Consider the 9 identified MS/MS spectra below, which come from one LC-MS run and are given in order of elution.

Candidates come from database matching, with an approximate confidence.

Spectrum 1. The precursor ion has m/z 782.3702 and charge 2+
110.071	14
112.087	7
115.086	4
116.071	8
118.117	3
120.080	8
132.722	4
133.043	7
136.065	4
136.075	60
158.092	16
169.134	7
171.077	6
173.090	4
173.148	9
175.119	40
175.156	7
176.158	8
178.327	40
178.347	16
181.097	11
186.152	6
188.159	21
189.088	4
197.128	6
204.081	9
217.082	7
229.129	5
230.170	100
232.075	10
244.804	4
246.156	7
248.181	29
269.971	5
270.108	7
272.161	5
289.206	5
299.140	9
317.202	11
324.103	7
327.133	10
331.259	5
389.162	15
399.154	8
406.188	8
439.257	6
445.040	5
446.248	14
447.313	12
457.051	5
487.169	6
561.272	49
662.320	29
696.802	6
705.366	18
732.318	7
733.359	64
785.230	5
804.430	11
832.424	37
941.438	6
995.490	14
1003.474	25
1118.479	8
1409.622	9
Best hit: [TMT6plex]-SEDTAVYYC[Carbamidomethyl]AR
Match confidence: 99%
Error: +1.3 ppm; Neutral mass: 1562.726 Da; Order taken from the database: none
Labelled peaks:
m/z 175.119: y1
m/z 246.156: y2
m/z 406.188: y3
m/z 732.318: y5
m/z 1003.474: y8
m/z 1118.479: y9
m/z 317.202: b1
m/z 446.248: b2
m/z 561.272: b3
m/z 662.320: b4
m/z 733.359: b5
m/z 832.424: b6
m/z 995.490: b7
m/z 158.092: y1-NH3
m/z 229.129: y2-NH3
m/z 389.162: y3-NH3
m/z 289.206: a1
m/z 705.366: a5
m/z 804.430: a6
m/z 173.090: int(TA)
m/z 189.088: int(DT-CO)
m/z 204.081: int(C[Carbamidomethyl]A-CO)
m/z 217.082: int(DT)
m/z 232.075: int(C[Carbamidomethyl]A)
m/z 272.161: int(TAV)
m/z 299.140: int(YY-CO)
m/z 324.103: int(YC[Carbamidomethyl])
m/z 327.133: int(YY)
m/z 487.169: int(YYC[Carbamidomethyl])
m/z 112.087: imm R-NH3
m/z 133.043: imm C(cam)
m/z 136.075: imm Y
m/z 230.170: whole tag

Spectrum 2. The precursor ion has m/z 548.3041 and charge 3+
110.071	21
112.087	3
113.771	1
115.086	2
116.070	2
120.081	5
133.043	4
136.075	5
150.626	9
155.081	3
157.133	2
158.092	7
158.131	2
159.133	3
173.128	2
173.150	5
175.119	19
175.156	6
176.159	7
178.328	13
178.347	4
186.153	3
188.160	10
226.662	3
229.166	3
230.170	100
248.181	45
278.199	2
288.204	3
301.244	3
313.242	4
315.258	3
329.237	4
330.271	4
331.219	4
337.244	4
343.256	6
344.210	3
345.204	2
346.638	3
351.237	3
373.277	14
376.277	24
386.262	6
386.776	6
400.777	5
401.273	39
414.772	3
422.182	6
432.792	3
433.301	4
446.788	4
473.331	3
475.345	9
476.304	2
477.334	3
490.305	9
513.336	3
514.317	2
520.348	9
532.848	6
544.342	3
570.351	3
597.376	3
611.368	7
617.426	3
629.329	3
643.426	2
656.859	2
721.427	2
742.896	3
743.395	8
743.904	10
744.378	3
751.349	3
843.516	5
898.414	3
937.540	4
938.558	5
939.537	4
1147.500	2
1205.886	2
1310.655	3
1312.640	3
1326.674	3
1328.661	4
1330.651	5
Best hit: [TMT6plex]-TK[TMT6plex]GFSLESC[Carbamidomethyl]R
Match confidence: 90%
Error: -0.6 ppm; Neutral mass: 1641.890 Da; Order taken from the database: K2-G3, L6-E7, S8-C9
Labelled peaks:
m/z 175.119: y1
m/z 422.182: y3
m/z 751.349: y6
m/z 898.414: y7
m/z 656.859: y9^2
m/z 331.219: b1
m/z 446.788: b4^2
m/z 490.305: b5^2
m/z 611.368: b7^2
m/z 158.092: y1-NH3
m/z 112.087: imm R-NH3
m/z 120.081: imm F
m/z 133.043: imm C(cam)
m/z 230.170: whole tag

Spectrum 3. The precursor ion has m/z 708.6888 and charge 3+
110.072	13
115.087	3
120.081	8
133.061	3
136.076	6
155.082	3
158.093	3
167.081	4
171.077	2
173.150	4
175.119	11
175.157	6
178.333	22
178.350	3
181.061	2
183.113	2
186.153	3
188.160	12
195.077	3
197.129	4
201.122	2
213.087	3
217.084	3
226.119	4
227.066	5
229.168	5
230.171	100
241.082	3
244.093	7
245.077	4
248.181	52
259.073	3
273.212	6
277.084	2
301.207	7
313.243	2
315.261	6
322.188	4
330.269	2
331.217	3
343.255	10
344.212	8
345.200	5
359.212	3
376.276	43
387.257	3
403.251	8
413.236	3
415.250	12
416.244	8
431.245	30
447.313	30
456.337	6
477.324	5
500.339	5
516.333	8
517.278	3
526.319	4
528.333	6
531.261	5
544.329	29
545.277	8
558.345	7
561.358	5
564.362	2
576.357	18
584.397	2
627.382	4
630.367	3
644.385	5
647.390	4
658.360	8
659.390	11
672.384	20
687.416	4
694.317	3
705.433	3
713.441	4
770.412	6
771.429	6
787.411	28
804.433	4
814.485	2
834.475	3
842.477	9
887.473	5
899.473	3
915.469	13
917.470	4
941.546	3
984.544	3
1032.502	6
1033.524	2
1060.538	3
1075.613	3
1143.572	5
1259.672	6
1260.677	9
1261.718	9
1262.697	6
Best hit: [TMT6plex]-NSLQDQLDEEM[Oxidation]EAK[TMT6plex]
Match confidence: 99%
Error: -0.6 ppm; Neutral mass: 2123.045 Da; Order taken from the database: L7-D8, E9-M11
Labelled peaks:
m/z 376.276: y1
m/z 447.313: y2
m/z 576.357: y3
m/z 344.212: b1
m/z 431.245: b2
m/z 544.329: b3
m/z 672.384: b4
m/z 787.411: b5
m/z 915.469: b6
m/z 1143.572: b8
m/z 558.345: y3-H2O
m/z 659.390: y4-CH4SO
m/z 917.470: y6-CH4SO
m/z 1032.502: y7-CH4SO
m/z 413.236: b2-H2O
m/z 526.319: b3-H2O
m/z 403.251: a2
m/z 516.333: a3
m/z 887.473: a6
m/z 230.171: whole tag
Probable second peptide in the scan: [TMT6plex]-LLQEEVTK[TMT6plex], 2+, precursor 709.44. Ions: b2 456.337, y2 477.324, b3 584.397, y4 705.433, b4 713.441, y5 834.475, b5 842.477, b6 941.546, y7 1075.613

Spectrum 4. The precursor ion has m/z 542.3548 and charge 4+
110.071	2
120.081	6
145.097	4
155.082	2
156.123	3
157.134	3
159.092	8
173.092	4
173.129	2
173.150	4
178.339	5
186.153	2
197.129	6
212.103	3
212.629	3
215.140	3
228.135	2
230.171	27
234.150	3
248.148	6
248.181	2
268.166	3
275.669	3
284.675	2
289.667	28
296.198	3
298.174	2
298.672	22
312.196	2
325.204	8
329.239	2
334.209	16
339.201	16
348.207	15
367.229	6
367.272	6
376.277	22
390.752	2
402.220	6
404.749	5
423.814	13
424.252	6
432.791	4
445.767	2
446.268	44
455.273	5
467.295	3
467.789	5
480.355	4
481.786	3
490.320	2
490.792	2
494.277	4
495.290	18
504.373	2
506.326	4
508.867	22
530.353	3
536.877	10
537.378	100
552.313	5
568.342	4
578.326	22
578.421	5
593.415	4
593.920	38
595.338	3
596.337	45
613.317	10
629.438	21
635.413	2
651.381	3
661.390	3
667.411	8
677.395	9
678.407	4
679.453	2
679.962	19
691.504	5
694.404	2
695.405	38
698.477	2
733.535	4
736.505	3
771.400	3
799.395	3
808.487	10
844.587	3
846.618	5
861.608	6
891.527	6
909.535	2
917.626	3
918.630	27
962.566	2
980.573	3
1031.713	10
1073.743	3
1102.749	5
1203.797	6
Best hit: [TMT6plex]-HGATVLTALGGILK[TMT6plex]K[TMT6plex]
Match confidence: 99%
Error: +1.5 ppm; Neutral mass: 2165.390 Da; Order taken from the database: none
Labelled peaks:
m/z 376.277: y1
m/z 733.535: y2
m/z 367.272: y2^2
m/z 846.618: y3
m/z 423.814: y3^2
m/z 480.355: y4^2
m/z 508.867: y5^2
m/z 1073.743: y6
m/z 537.378: y6^2
m/z 593.920: y7^2
m/z 629.438: y8^2
m/z 679.962: y9^2
m/z 736.505: y10^2
m/z 367.229: b1
m/z 424.252: b2
m/z 212.629: b2^2
m/z 495.290: b3
m/z 248.148: b3^2
m/z 596.337: b4
m/z 298.672: b4^2
m/z 695.405: b5
m/z 348.207: b5^2
m/z 808.487: b6
m/z 404.749: b6^2
m/z 909.535: b7
m/z 455.273: b7^2
m/z 980.573: b8
m/z 490.792: b8^2
m/z 578.326: b4-H2O
m/z 289.667: b4-H2O^2
m/z 677.395: b5-H2O
m/z 339.201: b5-H2O^2
m/z 891.527: b7-H2O
m/z 446.268: b7-H2O^2
m/z 962.566: b8-H2O
m/z 481.786: b8-H2O^2
m/z 467.295: a3
m/z 568.342: a4
m/z 667.411: a5
m/z 145.097: int(AT-CO)
m/z 155.082: int(AT-H2O)
m/z 173.092: int(AT)
m/z 197.129: int(LT-H2O)
m/z 215.140: int(LT)
m/z 228.135: int(LGG)
m/z 110.071: imm H
m/z 230.171: whole tag

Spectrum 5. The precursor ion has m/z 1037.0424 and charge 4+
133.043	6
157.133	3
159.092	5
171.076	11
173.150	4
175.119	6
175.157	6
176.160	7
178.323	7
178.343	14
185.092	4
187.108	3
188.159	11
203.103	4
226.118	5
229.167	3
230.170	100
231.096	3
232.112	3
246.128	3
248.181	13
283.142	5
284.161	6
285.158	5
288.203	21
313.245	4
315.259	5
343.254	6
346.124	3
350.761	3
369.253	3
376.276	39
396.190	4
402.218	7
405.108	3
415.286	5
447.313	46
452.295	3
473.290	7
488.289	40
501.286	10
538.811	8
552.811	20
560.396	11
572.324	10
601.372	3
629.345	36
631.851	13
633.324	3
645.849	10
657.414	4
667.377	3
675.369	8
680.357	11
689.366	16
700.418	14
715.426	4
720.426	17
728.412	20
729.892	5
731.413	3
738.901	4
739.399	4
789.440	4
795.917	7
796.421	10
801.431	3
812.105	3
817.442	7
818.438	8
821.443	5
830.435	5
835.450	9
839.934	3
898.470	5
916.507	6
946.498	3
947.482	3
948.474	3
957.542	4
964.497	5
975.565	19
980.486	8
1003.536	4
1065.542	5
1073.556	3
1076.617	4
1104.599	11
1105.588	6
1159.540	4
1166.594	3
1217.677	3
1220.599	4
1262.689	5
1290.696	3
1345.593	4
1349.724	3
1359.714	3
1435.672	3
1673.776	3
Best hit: [TMT6plex]-LK[TMT6plex]C[Carbamidomethyl]DEWSVNSVGK[TMT6plex]IEC[Carbamidomethyl]VSAETTEDC[Carbamidomethyl]IAK[TMT6plex]
Match confidence: 99%
Error: +2.5 ppm; Neutral mass: 4144.140 Da; Order taken from the database: C3-D4, S10-E20
Labelled peaks:
m/z 376.276: y1
m/z 447.313: y2
m/z 560.396: y3
m/z 720.426: y4
m/z 835.450: y5
m/z 964.497: y6
m/z 1065.542: y7
m/z 1166.594: y8
m/z 343.254: b1
m/z 350.761: b2^2
m/z 975.565: b4
m/z 488.289: b4^2
m/z 552.811: b5^2
m/z 1290.696: b6
m/z 645.849: b6^2
m/z 689.366: b7^2
m/z 738.901: b8^2
m/z 795.917: b9^2
m/z 817.442: y5-H2O
m/z 1359.714: b7-H2O
m/z 680.357: b7-H2O^2
m/z 729.892: b8-H2O^2
m/z 830.435: b10-H2O^2
m/z 315.259: a1
m/z 1262.689: a6
m/z 346.124: int(TED)
m/z 405.108: int(C[Carbamidomethyl]DE)
m/z 633.324: int(K[TMT6plex]C[Carbamidomethyl]D)
m/z 657.414: int(GK[TMT6plex]IE)
m/z 133.043: imm C(cam)
m/z 159.092: imm W
m/z 230.170: whole tag
m/z 739.399: b8^2 isotope
m/z 796.421: b9^2 isotope
m/z 818.438: y5-H2O isotope

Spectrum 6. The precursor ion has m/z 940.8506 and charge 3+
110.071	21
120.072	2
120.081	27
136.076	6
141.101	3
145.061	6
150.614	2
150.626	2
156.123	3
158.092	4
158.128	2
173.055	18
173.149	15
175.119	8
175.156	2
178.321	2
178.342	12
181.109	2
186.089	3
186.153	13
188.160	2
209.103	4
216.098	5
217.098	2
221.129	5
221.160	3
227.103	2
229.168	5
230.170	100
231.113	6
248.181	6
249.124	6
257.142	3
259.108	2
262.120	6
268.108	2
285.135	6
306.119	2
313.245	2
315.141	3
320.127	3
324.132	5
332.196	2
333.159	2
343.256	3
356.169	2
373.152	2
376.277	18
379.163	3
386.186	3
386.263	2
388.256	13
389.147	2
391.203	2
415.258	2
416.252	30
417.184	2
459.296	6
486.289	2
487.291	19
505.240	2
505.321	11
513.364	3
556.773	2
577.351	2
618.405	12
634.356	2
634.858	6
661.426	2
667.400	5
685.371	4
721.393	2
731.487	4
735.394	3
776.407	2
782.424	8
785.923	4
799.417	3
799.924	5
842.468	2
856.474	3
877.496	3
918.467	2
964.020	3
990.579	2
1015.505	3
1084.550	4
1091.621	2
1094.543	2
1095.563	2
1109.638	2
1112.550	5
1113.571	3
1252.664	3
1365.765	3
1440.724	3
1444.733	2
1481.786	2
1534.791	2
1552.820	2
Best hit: [TMT6plex]-WAPPK[TMT6plex]DDGGSEITNYILEK[TMT6plex]
Match confidence: 99%
Error: -0.5 ppm; Neutral mass: 2819.530 Da; Order taken from the database: P3-D6, G8-S10, T13-N14
Labelled peaks:
m/z 376.277: y1
m/z 505.321: y2
m/z 618.405: y3
m/z 731.487: y4
m/z 1109.638: y7
m/z 1552.820: y12
m/z 416.252: b1
m/z 487.291: b2
m/z 577.351: b6^2
m/z 634.858: b7^2
m/z 735.394: b10^2
m/z 799.924: b11^2
m/z 856.474: b12^2
m/z 964.020: b14^2
m/z 990.579: y6-H2O
m/z 1091.621: y7-H2O
m/z 388.256: a1
m/z 459.296: a2
m/z 379.163: int(TNY)
m/z 391.203: int(NYI)
m/z 667.400: int(PPK[TMT6plex]D)
m/z 685.371: int(PK[TMT6plex]DD)
m/z 782.424: int(PPK[TMT6plex]DD)
m/z 799.417: int(PK[TMT6plex]DDGG)
m/z 136.076: imm Y
m/z 230.170: whole tag

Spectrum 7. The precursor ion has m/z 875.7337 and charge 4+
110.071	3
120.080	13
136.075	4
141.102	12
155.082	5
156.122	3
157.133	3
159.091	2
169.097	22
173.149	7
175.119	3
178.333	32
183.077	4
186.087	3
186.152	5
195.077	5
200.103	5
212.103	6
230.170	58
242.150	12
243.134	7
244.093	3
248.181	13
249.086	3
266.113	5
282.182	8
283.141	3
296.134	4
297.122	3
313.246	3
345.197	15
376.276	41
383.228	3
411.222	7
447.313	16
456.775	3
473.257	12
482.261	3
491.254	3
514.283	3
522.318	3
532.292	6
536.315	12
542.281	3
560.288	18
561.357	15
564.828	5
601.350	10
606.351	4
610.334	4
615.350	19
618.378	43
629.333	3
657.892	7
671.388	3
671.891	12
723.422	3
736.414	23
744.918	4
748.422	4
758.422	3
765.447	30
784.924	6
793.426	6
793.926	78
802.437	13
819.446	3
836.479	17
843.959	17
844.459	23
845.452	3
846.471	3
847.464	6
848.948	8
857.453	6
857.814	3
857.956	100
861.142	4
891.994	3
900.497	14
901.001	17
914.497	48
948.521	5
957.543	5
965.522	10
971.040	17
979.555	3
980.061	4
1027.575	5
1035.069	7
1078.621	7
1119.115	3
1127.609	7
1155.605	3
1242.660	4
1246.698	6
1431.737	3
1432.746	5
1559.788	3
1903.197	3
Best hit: [TMT6plex]-DQSPGK[TMT6plex]GTLEDQIIQANPALEAFGNAK[TMT6plex]
Match confidence: 99%
Error: +3.7 ppm; Neutral mass: 3498.906 Da; Order taken from the database: G5-K6, A16-N17, P18-L20
Labelled peaks:
m/z 376.276: y1
m/z 447.313: y2
m/z 561.357: y3
m/z 618.378: y4
m/z 765.447: y5
m/z 383.228: y5^2
m/z 836.479: y6
m/z 965.522: y7
m/z 1246.698: y10
m/z 957.543: y16^2
m/z 948.521: y23^3
m/z 345.197: b1
m/z 473.257: b2
m/z 560.288: b3
m/z 536.315: b6^2
m/z 564.828: b7^2
m/z 615.350: b8^2
m/z 671.891: b9^2
m/z 736.414: b10^2
m/z 793.926: b11^2
m/z 857.956: b12^2
m/z 914.497: b13^2
m/z 971.040: b14^2
m/z 1035.069: b15^2
m/z 1127.609: b17^2
m/z 601.350: y4-NH3
m/z 748.422: y5-NH3
m/z 542.281: b3-H2O
m/z 784.924: b11-H2O^2
m/z 848.948: b12-H2O^2
m/z 532.292: a3
m/z 141.102: int(PA-CO)
m/z 155.082: int(PG)
m/z 169.097: int(PA)
m/z 186.087: int(AN)
m/z 200.103: int(QA)
m/z 212.103: int(NP)
m/z 242.150: int(QI)
m/z 243.134: int(LE)
m/z 244.093: int(DQ)
m/z 282.182: int(PAL)
m/z 283.141: int(ANP)
m/z 411.222: int(PALE)
m/z 482.261: int(PALEA)
m/z 629.333: int(PALEAF)
m/z 120.080: imm F
m/z 230.170: whole tag

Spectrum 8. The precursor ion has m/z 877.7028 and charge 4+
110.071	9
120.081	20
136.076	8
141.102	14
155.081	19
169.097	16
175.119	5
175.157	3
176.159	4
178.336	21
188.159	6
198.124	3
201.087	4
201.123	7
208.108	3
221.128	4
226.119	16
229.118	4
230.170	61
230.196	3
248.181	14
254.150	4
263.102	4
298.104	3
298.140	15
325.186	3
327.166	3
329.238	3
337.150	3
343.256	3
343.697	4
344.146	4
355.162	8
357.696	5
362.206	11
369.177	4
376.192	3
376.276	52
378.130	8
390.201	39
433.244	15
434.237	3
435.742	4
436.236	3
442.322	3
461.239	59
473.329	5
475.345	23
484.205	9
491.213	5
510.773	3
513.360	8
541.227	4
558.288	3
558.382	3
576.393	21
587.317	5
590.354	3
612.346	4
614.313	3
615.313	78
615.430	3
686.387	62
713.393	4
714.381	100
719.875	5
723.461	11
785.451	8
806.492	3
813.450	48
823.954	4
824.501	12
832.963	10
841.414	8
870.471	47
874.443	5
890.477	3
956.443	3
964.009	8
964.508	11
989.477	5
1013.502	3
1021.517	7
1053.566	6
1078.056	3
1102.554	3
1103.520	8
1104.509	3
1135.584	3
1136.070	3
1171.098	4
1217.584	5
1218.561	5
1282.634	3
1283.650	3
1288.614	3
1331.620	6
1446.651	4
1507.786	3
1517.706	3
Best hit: [TMT6plex]-C[Carbamidomethyl]APGVVGPAEADIDFDIIRNDNDTFTVK[TMT6plex]
Match confidence: 99%
Error: +1.8 ppm; Neutral mass: 3506.782 Da; Order taken from the database: P8-E10, D12-I13, R19-D23
Labelled peaks:
m/z 376.276: y1
m/z 475.345: y2
m/z 576.393: y3
m/z 723.461: y4
m/z 824.501: y5
m/z 719.875: y10^2
m/z 832.963: y12^2
m/z 890.477: y13^2
m/z 964.009: y14^2
m/z 1021.517: y15^2
m/z 1135.584: y17^2
m/z 1171.098: y18^2
m/z 390.201: b1
m/z 461.239: b2
m/z 558.288: b3
m/z 615.313: b4
m/z 714.381: b5
m/z 813.450: b6
m/z 870.471: b7
m/z 558.382: y3-H2O
m/z 806.492: y5-H2O
m/z 823.954: y12-H2O^2
m/z 362.206: a1
m/z 433.244: a2
m/z 587.317: a4
m/z 686.387: a5
m/z 785.451: a6
m/z 141.102: int(AP-CO)
m/z 155.081: int(PG)
m/z 169.097: int(AP)
m/z 201.087: int(AE)
m/z 201.123: int(TV)
m/z 226.119: int(APG)
m/z 229.118: int(DI)
m/z 254.150: int(PGV)
m/z 263.102: int(DF)
m/z 298.140: int(PAE)
m/z 325.186: int(APGV)
m/z 344.146: int(DID)
m/z 355.162: int(GPAE)
m/z 369.177: int(PAEA)
m/z 378.130: int(DFD)
m/z 484.205: int(PAEAD)
m/z 491.213: int(DIDF)
m/z 120.081: imm F
m/z 230.170: whole tag
m/z 964.508: y14^2 isotope

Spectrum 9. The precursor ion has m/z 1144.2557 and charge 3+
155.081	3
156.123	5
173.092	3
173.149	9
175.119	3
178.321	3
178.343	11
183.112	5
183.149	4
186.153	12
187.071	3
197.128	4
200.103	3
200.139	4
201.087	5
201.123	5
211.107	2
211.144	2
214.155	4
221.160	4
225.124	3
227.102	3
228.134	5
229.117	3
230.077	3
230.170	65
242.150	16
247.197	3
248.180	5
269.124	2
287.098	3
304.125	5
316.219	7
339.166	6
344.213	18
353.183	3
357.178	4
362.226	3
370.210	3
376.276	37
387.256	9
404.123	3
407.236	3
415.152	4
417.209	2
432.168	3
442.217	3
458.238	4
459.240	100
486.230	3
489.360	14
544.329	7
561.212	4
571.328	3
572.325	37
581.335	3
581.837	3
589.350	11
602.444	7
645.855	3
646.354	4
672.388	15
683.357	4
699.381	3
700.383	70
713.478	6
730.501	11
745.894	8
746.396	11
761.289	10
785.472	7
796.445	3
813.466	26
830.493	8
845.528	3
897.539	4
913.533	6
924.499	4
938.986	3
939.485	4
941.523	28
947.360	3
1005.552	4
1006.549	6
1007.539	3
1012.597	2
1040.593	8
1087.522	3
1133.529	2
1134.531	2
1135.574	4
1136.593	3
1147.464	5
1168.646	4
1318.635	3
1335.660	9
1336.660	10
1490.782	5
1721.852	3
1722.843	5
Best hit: [TMT6plex]-NDLQLQVQAEADSLADAEERC[Carbamidomethyl]DQLIK[TMT6plex]
Match confidence: 99%
Error: +0.0 ppm; Neutral mass: 3429.745 Da; Order taken from the database: A9-D12, S13-D16, A17-E18
Labelled peaks:
m/z 376.276: y1
m/z 489.360: y2
m/z 602.444: y3
m/z 730.501: y4
m/z 845.528: y5
m/z 1005.552: y6
m/z 581.335: y7^2
m/z 645.855: y8^2
m/z 1490.782: y10
m/z 745.894: y10^2
m/z 938.986: y14^2
m/z 344.213: b1
m/z 459.240: b2
m/z 572.325: b3
m/z 700.383: b4
m/z 813.466: b5
m/z 941.523: b6
m/z 1040.593: b7
m/z 1168.646: b8
m/z 713.478: y4-NH3
m/z 442.217: b2-NH3
m/z 683.357: b4-NH3
m/z 796.445: b5-NH3
m/z 924.499: b6-NH3
m/z 316.219: a1
m/z 544.329: a3
m/z 672.388: a4
m/z 785.472: a5
m/z 913.533: a6
m/z 1012.597: a7
m/z 173.092: int(AE-CO)
m/z 183.112: int(SL-H2O)
m/z 187.071: int(AD)
m/z 200.103: int(QA)
m/z 200.139: int(QV-CO)
m/z 201.087: int(AE)
m/z 201.123: int(SL)
m/z 214.155: int(LQ-CO)
m/z 228.134: int(QV)
m/z 229.117: int(DL)
m/z 242.150: int(LQ)
m/z 357.178: int(DLQ)
m/z 370.210: int(QLQ)
m/z 404.123: int(C[Carbamidomethyl]DQ)
m/z 432.168: int(RC[Carbamidomethyl]D)
m/z 486.230: int(AEER)
m/z 561.212: int(ERC[Carbamidomethyl]D)
m/z 230.170: whole tag
m/z 581.837: y7^2 isotope
m/z 646.354: y8^2 isotope
m/z 746.396: y10^2 isotope
m/z 939.485: y14^2 isotope

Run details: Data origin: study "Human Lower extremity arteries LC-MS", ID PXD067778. The sample analysed here came from Homo sapiens. Conditions of this sample: material: lower extremity artery. The protein sample was treated with trypsin for digestion. The peptide ions were fragmented by HCD; the mass spectrometer was TripleTOF 5600.